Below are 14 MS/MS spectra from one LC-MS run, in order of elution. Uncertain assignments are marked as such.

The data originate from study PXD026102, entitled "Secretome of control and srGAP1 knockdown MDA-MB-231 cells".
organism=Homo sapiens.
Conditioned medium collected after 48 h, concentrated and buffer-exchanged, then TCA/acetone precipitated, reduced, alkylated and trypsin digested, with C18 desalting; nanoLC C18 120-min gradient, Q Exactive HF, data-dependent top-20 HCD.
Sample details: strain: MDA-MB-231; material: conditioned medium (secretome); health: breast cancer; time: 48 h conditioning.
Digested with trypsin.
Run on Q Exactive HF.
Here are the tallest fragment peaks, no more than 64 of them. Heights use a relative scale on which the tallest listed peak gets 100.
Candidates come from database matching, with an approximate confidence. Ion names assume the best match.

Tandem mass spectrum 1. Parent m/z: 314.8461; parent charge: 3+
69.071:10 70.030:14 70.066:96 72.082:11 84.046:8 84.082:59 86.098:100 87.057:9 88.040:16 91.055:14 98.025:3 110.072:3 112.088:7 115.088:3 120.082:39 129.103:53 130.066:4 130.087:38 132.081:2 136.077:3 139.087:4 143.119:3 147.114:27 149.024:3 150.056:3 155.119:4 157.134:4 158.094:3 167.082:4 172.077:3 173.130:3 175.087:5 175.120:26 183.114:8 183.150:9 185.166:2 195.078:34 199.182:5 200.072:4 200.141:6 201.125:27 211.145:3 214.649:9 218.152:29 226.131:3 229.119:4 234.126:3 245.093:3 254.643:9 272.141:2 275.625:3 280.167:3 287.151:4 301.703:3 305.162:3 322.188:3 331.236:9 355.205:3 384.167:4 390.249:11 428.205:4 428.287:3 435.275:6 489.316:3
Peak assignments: a(1) (70.030) | P immonium (70.066) | K-NH3 immonium (84.082) | L/I immonium (86.098) | N immonium (87.057) | R-NH3 immonium (112.088) | F immonium (120.082) | y(1)-H2O (129.103) | y(1)-NH3 (130.087) | y(1) (147.114) | int. PL-CO (183.150) | y(2)-H2O (200.141) | y(2)-NH3 (201.125) | int. PL (211.145) | y(4)++ (214.649) | y(2) (218.152) | b(2) (245.093) | y(3) (331.236) | b(3)-NH3 (384.167) | y(4) (428.287)
Best match: N[Ammonia-loss]FRNPLAK
Reliability: weak, 55%
Other contenders: NFRN[Ammonia-loss]PLAK - very weak, 15%
The doubt is over which residue is modified.

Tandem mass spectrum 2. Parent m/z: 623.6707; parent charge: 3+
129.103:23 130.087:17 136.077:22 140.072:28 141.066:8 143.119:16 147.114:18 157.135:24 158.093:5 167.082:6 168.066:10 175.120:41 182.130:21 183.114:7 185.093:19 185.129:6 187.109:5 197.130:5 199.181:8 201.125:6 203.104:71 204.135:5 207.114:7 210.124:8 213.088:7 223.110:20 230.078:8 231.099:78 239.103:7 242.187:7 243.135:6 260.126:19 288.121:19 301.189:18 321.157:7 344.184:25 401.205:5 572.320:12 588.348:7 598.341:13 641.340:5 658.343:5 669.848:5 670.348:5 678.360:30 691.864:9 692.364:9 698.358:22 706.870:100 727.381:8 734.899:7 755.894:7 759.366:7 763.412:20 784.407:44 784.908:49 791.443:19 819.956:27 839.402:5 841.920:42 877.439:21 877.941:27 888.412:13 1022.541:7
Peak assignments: y(1)-NH3 (158.093) | y(1) (175.120) | a(2) (203.104) | b(2)-H2O (213.088) | b(2) (231.099) | b(3) (344.184) | y(9)++ (572.320) | y(5) (588.348) | y(11)++ (658.343) | y(12)-NH3++ (698.358) | y(12)++ (706.870) | y(13)++ (763.412) | y(14)++ (819.956)
Best match: TELLPGDRD[Carbamidomethyl]NLAIQTR
Reliability: very weak, 35%

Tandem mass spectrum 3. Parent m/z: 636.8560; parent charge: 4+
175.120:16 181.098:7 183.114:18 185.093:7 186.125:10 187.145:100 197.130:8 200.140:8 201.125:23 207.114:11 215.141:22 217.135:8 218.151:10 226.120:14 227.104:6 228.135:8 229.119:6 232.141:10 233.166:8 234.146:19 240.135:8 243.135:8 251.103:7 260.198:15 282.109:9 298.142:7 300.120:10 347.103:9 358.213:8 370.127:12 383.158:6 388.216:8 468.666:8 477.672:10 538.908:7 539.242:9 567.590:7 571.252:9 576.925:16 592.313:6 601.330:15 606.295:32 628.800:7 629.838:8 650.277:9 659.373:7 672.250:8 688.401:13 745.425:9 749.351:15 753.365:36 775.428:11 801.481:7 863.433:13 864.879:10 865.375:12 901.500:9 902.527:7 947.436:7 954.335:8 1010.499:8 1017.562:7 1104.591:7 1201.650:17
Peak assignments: a(2) (187.145) | b(2)-H2O (197.130) | y(2)-H2O (200.140) | y(2)-NH3 (201.125) | b(2) (215.141) | y(2) (218.151) | int. PSD-H2O (282.109) | int. PSD (300.120) | y(11)-H2O++ (592.313) | y(11)++ (601.330) | b(6) (659.373) | y(6) (688.401) | y(7) (801.481) | y(8) (902.527) | y(9) (1017.562) | y(10) (1104.591) | y(11) (1201.650)
Best match: TLTGK[Carbamidomethyl]TITLEVEPSDTIENVKAK
Reliability: very weak, 20%
Other contenders: [Carbamidomethyl]-TLTGKTITLEVEPSDTIENVKAK - very weak, 10%
The doubt is over which residue is modified.

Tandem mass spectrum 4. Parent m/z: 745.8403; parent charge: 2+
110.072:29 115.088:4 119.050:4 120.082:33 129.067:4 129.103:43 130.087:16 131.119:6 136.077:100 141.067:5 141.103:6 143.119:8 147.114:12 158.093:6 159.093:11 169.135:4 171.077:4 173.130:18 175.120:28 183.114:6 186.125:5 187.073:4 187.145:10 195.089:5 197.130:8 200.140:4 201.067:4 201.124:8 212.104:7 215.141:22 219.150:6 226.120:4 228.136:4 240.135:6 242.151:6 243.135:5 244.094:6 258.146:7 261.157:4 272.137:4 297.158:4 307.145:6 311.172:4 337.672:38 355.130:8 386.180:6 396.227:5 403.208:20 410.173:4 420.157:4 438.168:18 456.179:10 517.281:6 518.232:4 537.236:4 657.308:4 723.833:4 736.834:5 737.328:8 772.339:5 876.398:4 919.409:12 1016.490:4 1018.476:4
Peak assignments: F immonium (120.082) | Y immonium (136.077) | y(1)-NH3 (158.093) | int. TV-CO (173.130) | y(1) (175.120) | int. TV-H2O (183.114) | int. TV (201.124) | y(2)-NH3 (272.137) | y(5)++ (337.672) | b(2) (355.130) | y(3)-NH3 (386.180) | y(3) (403.208) | b(3)-H2O (438.168) | b(3) (456.179) | y(4) (518.232) | b(4)-H2O (537.236) | y(5)-NH3 (657.308) | precursor-H2O++ (736.834) | precursor-NH3++ (737.328) | y(6)-NH3 (772.339) | y(7)-NH3 (919.409) | y(8)-NH3 (1018.476)
Best match: [Formyl]-YYTVFDRDNNR
Reliability: strong, 90%
Molecular formula: C65H91N19O22 | Theoretical neutral mass: 1489.6586 Da | Error: +5.0 ppm | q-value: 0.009 | Protein: Cathepsin D (CTSD, P07339) | Location: 393-403 | Protein's organism: Homo sapiens

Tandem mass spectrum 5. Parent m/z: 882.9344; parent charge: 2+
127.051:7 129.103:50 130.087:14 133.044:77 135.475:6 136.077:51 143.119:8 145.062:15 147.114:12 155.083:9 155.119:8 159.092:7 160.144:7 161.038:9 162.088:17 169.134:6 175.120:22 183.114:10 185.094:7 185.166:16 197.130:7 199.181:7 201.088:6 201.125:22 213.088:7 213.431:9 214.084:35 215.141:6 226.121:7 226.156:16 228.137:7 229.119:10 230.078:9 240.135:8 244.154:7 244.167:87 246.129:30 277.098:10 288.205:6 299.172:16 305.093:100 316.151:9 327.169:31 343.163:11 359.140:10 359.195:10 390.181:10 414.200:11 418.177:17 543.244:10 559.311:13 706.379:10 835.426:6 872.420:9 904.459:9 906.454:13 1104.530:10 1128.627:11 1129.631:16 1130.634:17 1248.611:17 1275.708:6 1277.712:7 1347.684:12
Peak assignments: b(2)-H2O (127.051) | y(1)-H2O (129.103) | y(1)-NH3 (130.087) | C(cam) immonium (133.044) | b(2) (145.062) | y(1) (147.114) | y(2)-H2O (226.156) | y(2) (244.167) | a(3) (277.098) | int. NLA (299.172) | b(3) (305.093) | int. TVD (316.151) | int. N[Deamidated]NL (343.163) | y(3) (359.195) | a(4) (390.181) | int. N[Deamidated]NLA (414.200) | b(4) (418.177) | y(5) (559.311) | y(6) (706.379) | y(7) (835.426) | y(8) (906.454) | y(11) (1248.611) | y(12) (1347.684)
Best match: SGC[Carbamidomethyl]IVN[Deamidated]NLAEFTVDPK
Reliability: weak, 60%
Other contenders: SGC[Carbamidomethyl]IVNN[Deamidated]LAEFTVDPK - weak, 40%
The doubt is over which residue is modified.
Protein: Filamin-B (FLNB, O75369) | Location: 658-673 | Protein's organism: Homo sapiens

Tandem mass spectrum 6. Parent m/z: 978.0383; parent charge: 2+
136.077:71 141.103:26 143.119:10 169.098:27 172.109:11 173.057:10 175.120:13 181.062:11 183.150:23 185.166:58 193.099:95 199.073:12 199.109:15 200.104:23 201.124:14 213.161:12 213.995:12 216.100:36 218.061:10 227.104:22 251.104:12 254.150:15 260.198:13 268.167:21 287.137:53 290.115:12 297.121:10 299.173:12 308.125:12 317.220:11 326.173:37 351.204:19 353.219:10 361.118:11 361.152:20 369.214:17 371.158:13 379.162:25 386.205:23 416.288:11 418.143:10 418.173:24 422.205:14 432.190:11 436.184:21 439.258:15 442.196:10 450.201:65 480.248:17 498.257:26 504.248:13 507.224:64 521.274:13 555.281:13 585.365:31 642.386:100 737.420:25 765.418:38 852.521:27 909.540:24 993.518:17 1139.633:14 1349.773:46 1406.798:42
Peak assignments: Y immonium (136.077) | b(2) (251.104) | y(2) (260.198) | int. AVP (268.167) | int. SQA (287.137) | int. QAV (299.173) | b(3)-H2O (361.152) | int. PAVT (369.214) | b(3) (379.162) | int. SQAV (386.205) | a(4) (422.205) | b(4)-H2O (432.190) | b(4) (450.201) | int. PAVTE (498.257) | int. PAVTEG (555.281) | y(5) (642.386) | y(7) (852.521) | y(8) (909.540) | y(10) (1139.633) | y(13) (1406.798)
Best match: YSQAVPAVTEGPIPE[Carbamidomethyl]VLK
Reliability: very weak, 30%
Other contenders: YSQAVPAVTEGPIPEVLK[Carbamidomethyl] - very weak, 20%
The doubt is over which residue is modified.

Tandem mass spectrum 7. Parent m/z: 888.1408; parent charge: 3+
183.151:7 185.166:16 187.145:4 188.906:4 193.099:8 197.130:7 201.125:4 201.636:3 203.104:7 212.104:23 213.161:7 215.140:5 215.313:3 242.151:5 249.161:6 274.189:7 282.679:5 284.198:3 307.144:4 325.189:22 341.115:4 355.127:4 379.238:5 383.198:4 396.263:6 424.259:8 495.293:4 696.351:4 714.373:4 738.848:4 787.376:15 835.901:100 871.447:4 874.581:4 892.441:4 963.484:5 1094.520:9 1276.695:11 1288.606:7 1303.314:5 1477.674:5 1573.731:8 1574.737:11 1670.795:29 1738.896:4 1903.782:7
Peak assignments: a(2) (185.166) | int. LT-CO (187.145) | int. LT-H2O (197.130) | int. PN (212.104) | b(2) (213.161) | int. LT (215.140) | int. QL (242.151) | int. LVA (284.198) | int. PNL (325.189) | int. ALPP (379.238) | int. PPST (383.198) | int. PNLV (424.259) | int. PNLVA (495.293) | y(12)++ (738.848) | y(13)++ (787.376) | y(14)++ (835.901) | y(15)++ (892.441) | y(17)++ (963.484) | y(9) (1094.520) | y(10) (1288.606) | y(13) (1573.731) | y(13) M+1 (1574.737) | y(14) (1670.795)
Best match: VLTPNLVAALPPSTH[Carbamidomethyl]GAGWQLFC[Carbamidomethyl]R
Reliability: very weak, 35%

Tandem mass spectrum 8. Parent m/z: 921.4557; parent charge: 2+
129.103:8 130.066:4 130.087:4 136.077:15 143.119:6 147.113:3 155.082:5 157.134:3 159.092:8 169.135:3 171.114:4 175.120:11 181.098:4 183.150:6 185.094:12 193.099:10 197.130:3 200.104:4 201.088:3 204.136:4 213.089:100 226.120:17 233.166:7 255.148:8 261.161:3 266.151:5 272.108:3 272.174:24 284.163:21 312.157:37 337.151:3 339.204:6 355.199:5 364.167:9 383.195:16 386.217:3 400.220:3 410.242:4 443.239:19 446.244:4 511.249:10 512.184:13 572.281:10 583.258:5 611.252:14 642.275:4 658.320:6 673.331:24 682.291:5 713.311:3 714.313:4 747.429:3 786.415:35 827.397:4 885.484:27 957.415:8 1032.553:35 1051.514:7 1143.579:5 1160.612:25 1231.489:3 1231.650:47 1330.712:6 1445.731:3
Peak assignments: int. VA-CO (143.119) | int. VP-CO (169.135) | int. VA (171.114) | y(1) (175.120) | int. PD-CO (185.094) | int. VP (197.130) | int. AQ (200.104) | int. PD (213.089) | y(2)-NH3 (255.148) | a(3) (272.108) | y(2) (272.174) | int. VPD (312.157) | int. PDVA (383.195) | y(3) (386.217) | y(4) (443.239) | int. VAQF (446.244) | b(5) (512.184) | y(5) (572.281) | a(6) (583.258) | b(6) (611.252) | int. PDVAQF (658.320) | y(6) (673.331) | b(7) (682.291) | y(7) (786.415) | y(8) (885.484) | b(9) (957.415) | y(9) (1032.553) | y(10)-NH3 (1143.579) | y(10) (1160.612) | y(11) (1231.650) | y(12) (1330.712)
Best match: C[Pyro-carbamidomethyl]GVPDVAQFVLTEGNPR
Reliability: moderate, 70%

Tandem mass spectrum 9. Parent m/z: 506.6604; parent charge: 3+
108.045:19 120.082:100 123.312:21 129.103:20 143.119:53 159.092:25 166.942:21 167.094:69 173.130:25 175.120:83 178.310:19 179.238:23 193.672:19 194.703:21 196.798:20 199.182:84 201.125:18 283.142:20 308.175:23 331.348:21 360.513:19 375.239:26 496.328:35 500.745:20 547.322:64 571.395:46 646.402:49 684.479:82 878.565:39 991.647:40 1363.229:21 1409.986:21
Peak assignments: y(1) (175.120) | a(2) (199.182) | y(8)++ (496.328) | y(5) (571.395) | y(12)++ (646.402) | y(6) (684.479) | y(7) (878.565) | y(8) (991.647)
Best match: ILGGSVLH[Carbamidomethyl]LVLALR
Reliability: weak, 40%

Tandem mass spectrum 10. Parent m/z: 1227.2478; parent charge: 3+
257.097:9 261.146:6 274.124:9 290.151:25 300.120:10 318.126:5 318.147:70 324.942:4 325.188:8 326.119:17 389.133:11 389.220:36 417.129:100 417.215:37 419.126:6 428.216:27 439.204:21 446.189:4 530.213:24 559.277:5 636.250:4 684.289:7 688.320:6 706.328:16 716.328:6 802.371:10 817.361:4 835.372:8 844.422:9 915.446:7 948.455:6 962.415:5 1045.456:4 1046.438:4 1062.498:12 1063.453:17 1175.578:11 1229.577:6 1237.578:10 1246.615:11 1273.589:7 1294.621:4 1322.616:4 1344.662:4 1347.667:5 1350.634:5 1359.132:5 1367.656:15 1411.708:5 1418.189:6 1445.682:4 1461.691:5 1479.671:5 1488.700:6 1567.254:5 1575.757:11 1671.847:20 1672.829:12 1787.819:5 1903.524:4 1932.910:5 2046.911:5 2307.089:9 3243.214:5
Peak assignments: b(2) (257.097) | y(2) (261.146) | int. LC[Carbamidomethyl] (274.124) | int. PSD (300.120) | int. PGY (318.147) | int. PLN (325.188) | a(3) (389.133) | b(3) (417.129) | int. PGYV (417.215) | int. PSDK (428.216) | int. KDSD (446.189) | b(4) (530.213) | int. PNYC[Carbamidomethyl]T (636.250) | b(6) (684.289) | y(6)-H2O (688.320) | y(6) (706.328) | y(7)-H2O (817.361) | y(7) (835.372) | y(8) (948.455) | y(9) (1062.498) | y(10) (1175.578) | y(11) (1246.615) | y(12) (1347.667) | y(24)-NH3++ (1359.132) | y(24)++ (1367.656) | y(28)-NH3++ (1567.254) | y(28)++ (1575.757) | y(15) (1671.847) | y(20) (2307.089)
Best match: C[Pyro-carbamidomethyl]LC[Carbamidomethyl]LPGYVPSDKPNYC[Carbamidomethyl]TPLNTALNLEKDSDLE
Reliability: moderate, 75%

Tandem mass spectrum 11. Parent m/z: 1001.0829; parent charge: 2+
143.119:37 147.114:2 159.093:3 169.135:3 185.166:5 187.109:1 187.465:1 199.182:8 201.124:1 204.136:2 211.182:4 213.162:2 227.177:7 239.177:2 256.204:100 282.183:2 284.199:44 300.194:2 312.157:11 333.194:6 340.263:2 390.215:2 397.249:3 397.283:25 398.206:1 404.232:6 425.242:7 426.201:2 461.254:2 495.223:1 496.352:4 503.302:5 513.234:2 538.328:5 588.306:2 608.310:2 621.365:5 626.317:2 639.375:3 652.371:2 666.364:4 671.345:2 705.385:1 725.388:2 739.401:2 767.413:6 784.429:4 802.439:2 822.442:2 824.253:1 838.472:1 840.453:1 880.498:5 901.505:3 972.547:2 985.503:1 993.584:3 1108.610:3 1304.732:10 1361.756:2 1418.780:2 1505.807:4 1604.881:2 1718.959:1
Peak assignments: a(1) (143.119) | y(1) (147.114) | W immonium (159.093) | int. IV-CO (185.166) | int. VS (187.109) | int. LI-CO (199.182) | int. IV (213.162) | int. LI (227.177) | a(2) (256.204) | int. IVS-H2O (282.183) | b(2) (284.199) | int. IVS (300.194) | int. PVD (312.157) | y(2) (333.194) | b(3) (397.283) | int. VSNP (398.206) | y(3) (404.232) | int. PVDI (425.242) | int. NPVD (426.201) | b(4) (496.352) | y(4) (503.302) | int. PVDIL (538.328) | int. PVDILT (639.375) | y(5) (666.364) | y(6) (767.413) | y(7) (880.498) | y(8) (993.584) | y(9) (1108.610) | y(11) (1304.732) | y(12) (1418.780) | y(13) (1505.807) | y(14) (1604.881)
Best match: [Carbamidomethyl]-LLIVSNPVDILTYVAWK
Reliability: moderate, 65%
Other contenders: [Carbamidomethyl]-LIIVSNPVDILTYVAWK - very weak, 10%
Mass alone cannot separate the I and L versions.

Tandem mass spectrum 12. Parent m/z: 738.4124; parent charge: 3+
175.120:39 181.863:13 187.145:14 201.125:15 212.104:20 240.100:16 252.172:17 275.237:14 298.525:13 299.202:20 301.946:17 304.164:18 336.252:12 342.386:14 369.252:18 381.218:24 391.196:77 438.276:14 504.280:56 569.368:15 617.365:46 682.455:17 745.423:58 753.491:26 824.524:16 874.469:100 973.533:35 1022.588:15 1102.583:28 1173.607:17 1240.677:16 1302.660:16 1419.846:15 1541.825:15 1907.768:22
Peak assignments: y(1) (175.120) | int. SL (201.125) | b(2)-H2O (252.172) | y(2) (304.164) | b(3) (369.252) | y(3) (391.196) | b(4)-H2O (438.276) | y(4) (504.280) | b(5) (569.368) | y(5) (617.365) | b(6) (682.455) | y(6) (745.423) | b(7) (753.491) | b(8) (824.524) | y(7) (874.469) | y(8) (973.533) | b(10)-H2O (1022.588) | y(9) (1102.583) | y(10) (1173.607) | b(12) (1240.677) | y(11) (1302.660)
Best match: [Formyl]-KIVSLLAASEAEVEQLLSER
Reliability: strong, 90%
Molecular formula: C96H165N25O34 | Theoretical neutral mass: 2212.1951 Da | Error: +9.2 ppm | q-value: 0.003 | Protein: Legumain (LGMN, Q99538) | Location: 351-370 | Protein's organism: Homo sapiens

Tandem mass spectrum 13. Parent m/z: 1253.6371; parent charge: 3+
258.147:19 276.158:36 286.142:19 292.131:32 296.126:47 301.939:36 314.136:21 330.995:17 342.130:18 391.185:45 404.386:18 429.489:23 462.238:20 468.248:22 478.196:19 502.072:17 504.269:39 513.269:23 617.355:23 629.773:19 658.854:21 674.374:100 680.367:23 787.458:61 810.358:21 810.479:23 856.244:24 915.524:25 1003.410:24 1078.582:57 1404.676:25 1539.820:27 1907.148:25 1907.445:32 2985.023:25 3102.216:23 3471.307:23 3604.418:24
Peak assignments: y(2)-H2O (258.147) | y(2) (276.158) | int. LN[Deamidated]G (286.142) | int. YQ (292.131) | int. PES-H2O (296.126) | int. PES (314.136) | int. DPE (342.130) | y(3) (391.185) | int. YQIG (462.238) | y(4) (504.269) | b(5) (513.269) | y(5) (617.355) | y(6) (674.374) | b(7)-NH3 (680.367) | y(7) (787.458) | b(8) (810.479) | y(8) (915.524) | y(9) (1078.582) | b(14) (1404.676)
Best match: INLN[Deamidated]GIAIGDGYSDPESIIGGYAEFLYQIGLLDEK
Reliability: moderate, 70%
Other contenders: IN[Deamidated]LNGIAIGDGYSDPESIIGGYAEFLYQIGLLDEK - very weak, 20%
The doubt is over which residue is modified.
Protein: Probable serine carboxypeptidase CPVL (CPVL, Q9H3G5) | Location: 228-262 | Protein's organism: Homo sapiens

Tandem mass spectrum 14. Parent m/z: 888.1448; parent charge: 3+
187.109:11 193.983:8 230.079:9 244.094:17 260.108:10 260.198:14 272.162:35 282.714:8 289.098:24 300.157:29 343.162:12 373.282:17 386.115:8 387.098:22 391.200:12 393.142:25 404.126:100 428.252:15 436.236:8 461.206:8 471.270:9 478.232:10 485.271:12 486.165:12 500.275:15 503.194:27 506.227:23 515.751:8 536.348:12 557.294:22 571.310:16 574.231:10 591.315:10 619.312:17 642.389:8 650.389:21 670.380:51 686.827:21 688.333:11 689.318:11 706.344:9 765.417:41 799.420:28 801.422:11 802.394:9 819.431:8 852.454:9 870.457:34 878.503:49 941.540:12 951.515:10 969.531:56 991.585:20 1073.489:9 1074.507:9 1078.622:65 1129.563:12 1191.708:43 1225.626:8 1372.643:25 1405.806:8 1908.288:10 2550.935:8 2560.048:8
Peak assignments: int. DN (230.079) | int. QD (244.094) | int. VC[Carbamidomethyl] (260.108) | y(2) (260.198) | a(2) (272.162) | int. C[Carbamidomethyl]Q (289.098) | b(2) (300.157) | int. QDV (343.162) | y(3) (373.282) | int. NYL (391.200) | int. DNY (393.142) | int. C[Carbamidomethyl]QD (404.126) | b(3) (428.252) | b(8)++ (485.271) | int. EKEL (500.275) | int. VC[Carbamidomethyl]QD (503.194) | int. LDNY (506.227) | y(4) (536.348) | b(4) (557.294) | a(5) (642.389) | y(5) (650.389) | b(5) (670.380) | b(11)++ (686.827) | y(6) (765.417) | b(6) (799.420) | b(7)-H2O (852.454) | b(7) (870.457) | y(7) (878.503) | a(8) (941.540) | b(8)-H2O (951.515) | b(8) (969.531) | y(8) (991.585) | y(9) (1078.622) | b(9) (1129.563) | y(10) (1191.708) | b(11) (1372.643) | y(12) (1405.806)
Best match: [Carbamidomethyl]-IEKELEAVC[Carbamidomethyl]QDVLSLLDNYLIK
Reliability: moderate, 65%
Other contenders: IE[Carbamidomethyl]KELEAVC[Carbamidomethyl]QDVLSLLDNYLIK - very weak, 10%
The doubt is over which residue is modified.